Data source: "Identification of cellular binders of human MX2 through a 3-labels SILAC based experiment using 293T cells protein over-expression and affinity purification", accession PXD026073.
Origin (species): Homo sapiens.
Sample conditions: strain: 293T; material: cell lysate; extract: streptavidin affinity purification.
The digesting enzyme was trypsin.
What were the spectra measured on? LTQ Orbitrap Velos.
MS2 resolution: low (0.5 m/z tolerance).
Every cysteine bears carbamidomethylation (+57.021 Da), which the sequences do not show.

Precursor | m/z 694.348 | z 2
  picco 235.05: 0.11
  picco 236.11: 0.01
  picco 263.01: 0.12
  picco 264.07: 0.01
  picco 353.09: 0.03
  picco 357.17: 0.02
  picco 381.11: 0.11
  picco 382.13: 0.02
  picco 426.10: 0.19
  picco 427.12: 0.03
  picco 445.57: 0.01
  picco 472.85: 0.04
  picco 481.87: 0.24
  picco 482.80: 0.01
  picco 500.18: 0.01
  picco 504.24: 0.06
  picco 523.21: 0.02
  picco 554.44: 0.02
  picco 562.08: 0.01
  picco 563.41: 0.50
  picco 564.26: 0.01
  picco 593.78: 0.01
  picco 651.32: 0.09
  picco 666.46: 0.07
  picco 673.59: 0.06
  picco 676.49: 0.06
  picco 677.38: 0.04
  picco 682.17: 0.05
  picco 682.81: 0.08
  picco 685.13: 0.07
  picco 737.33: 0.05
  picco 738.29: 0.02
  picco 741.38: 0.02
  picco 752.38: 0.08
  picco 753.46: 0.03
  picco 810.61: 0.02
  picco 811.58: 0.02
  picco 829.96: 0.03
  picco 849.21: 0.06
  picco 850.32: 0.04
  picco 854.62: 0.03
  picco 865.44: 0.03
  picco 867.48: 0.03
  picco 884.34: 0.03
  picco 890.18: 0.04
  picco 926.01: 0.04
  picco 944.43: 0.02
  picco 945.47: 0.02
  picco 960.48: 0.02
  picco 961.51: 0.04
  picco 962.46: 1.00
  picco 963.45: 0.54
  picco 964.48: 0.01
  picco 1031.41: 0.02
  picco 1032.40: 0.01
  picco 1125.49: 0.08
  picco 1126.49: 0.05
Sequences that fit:
1. DFYPLTFFTAR[Label:13C(6)15N(4)]	99%
Modified residues: a heavy SILAC label on R11
Formula: C62[13C]6H92N10[15N]4O17
From protein: Probable helicase with zinc finger domain (HELZ, P42694)
Residues: 896-906
Measured neutral mass: 1386.681 Da
Stretches of unproven order: D1-F2, T9-R11
Fragment ions: 235.05 a2; 263.01 b2; 357.17 y3; 426.10 b3; 427.12 b3 13C; 481.87 y8^2; 504.24 y4; 523.21 b4; 563.41 y9^2; 651.32 y5; 737.33 b6; 738.29 b6 13C; 752.38 y6; 753.46 y6 13C; 865.44 y7; 884.34 b7; 944.43 y8-H2O; 962.46 y8; 963.45 y8 13C; 1031.41 b8; 1032.40 b8 13C; 1125.49 y9; 1126.49 y9 13C